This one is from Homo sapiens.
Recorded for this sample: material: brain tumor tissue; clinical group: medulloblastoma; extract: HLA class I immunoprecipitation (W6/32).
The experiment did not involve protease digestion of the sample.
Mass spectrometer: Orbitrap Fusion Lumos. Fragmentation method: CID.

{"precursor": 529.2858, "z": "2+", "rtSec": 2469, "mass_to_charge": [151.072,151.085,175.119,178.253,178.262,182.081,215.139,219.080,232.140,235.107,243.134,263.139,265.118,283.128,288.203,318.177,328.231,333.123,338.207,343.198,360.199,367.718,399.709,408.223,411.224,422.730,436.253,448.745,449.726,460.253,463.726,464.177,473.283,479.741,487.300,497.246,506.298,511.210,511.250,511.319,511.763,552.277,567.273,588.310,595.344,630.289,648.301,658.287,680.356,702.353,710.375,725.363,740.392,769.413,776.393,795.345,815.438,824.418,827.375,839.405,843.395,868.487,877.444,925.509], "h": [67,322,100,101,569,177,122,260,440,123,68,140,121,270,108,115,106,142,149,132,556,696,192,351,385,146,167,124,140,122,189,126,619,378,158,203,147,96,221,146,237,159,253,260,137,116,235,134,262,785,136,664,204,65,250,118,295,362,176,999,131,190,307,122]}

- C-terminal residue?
  R, arginine.

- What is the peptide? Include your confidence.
  EIINDLQGR (prob. 0.99)

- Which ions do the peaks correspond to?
  175.119  y1+
215.139  a2+
232.140  y2+
243.134  b2+
338.207  b3-H2O+
360.199  y3+
399.709  y7-NH3++
408.223  y7++
473.283  y4+
567.273  b5-H2O+
588.310  y5+
680.356  b6-H2O+
702.353  y6+
815.438  y7+

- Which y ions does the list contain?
  y1, y2, y3, y4, y5, y6 and y7.

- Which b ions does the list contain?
  b2.